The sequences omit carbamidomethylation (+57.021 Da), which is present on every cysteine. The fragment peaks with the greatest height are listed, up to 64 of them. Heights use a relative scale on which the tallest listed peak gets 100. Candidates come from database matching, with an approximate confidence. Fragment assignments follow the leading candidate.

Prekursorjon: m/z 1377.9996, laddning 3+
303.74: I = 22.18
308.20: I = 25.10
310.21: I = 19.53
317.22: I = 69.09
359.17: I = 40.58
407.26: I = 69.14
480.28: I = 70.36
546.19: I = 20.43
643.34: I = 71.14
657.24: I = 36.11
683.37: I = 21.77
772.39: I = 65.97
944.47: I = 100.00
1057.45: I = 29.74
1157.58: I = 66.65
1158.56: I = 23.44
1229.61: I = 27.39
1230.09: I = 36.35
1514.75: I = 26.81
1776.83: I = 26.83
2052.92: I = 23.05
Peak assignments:
* 317.22 = y(3) +LGK
* 480.28 = y(4) +Y
* 643.34 = y(5) +Y
* 772.39 = y(6) +E
* 944.47 = y(8) +TA
* 1157.58 = y(10) +NV
* 1229.61 = y(21)^2
* 657.24 = b(6)-NH3
* 1057.45 = b(10)-NH3
* 308.20 = internal PPL
* 310.21 = internal PLV
* 359.17 = internal PNF
* 407.26 = internal PPLV
* 683.37 = internal PPLVFE
Candidates, best first:
- QLSDDDIMGVEIPNFPPLVFEFDENLNVTAEYYLGK, probability 60%
Measured neutral mass: 4130.977 Da

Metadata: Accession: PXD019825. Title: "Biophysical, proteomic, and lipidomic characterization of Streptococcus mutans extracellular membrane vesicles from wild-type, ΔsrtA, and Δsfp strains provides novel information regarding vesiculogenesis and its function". This sample is of Streptococcus mutans serotype C origin. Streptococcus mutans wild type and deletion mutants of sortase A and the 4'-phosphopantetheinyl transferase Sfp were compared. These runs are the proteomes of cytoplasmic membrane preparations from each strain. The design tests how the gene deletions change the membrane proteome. Conditions of this sample: material: cytoplasmic membrane; medium: Terleckyj defined medium; genotype: srtA deletion. Digest: trypsin. Recorded on Q Exactive HF.